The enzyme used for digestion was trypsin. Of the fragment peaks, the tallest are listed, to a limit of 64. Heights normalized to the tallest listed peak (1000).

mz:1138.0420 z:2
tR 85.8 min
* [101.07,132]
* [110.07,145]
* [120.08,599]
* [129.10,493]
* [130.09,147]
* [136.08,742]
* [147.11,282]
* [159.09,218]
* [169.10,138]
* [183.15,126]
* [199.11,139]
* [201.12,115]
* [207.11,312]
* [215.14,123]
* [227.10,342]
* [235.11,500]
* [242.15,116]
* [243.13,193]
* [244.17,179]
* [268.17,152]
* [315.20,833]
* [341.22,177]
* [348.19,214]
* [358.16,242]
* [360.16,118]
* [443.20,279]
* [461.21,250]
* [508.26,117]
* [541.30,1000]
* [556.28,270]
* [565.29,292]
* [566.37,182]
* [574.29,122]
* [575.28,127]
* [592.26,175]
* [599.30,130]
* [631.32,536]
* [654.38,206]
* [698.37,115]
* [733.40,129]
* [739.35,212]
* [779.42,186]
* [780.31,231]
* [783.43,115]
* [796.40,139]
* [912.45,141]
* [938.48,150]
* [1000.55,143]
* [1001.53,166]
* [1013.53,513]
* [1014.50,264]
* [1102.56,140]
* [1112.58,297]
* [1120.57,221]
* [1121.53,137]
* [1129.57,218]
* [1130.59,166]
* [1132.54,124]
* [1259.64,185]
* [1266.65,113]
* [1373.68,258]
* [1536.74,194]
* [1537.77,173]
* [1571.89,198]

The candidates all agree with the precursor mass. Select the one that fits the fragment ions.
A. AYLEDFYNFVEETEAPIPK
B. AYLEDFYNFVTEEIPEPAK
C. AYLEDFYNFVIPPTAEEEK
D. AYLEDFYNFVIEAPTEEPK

Choose B, AYLEDFYNFVTEEIPEPAK.

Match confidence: 99%
Assignments: 147.11 (y_1 +K), 315.20 (y_3 +PA), 541.30 (y_5 +PE), 654.38 (y_6 +I), 783.43 (y_7 +E), 912.45 (y_8 +E), 1013.53 (y_9 +T), 1112.58 (y_10 +V), 1259.64 (y_11 +F), 1373.68 (y_12 +N), 1536.74 (y_13 +Y), 235.11 (b_2 +AY), 348.19 (b_3 +L), 592.26 (b_5 +ED), 129.10 (y_1-18), 130.09 (y_1-17), 201.12 (y_2-17), 207.11 (a_2), 169.10 (PA internal), 215.14 (LE-28 internal), 243.13 (LE internal), 358.16 (LED internal), 120.08 (imm. F), 136.08 (imm. Y)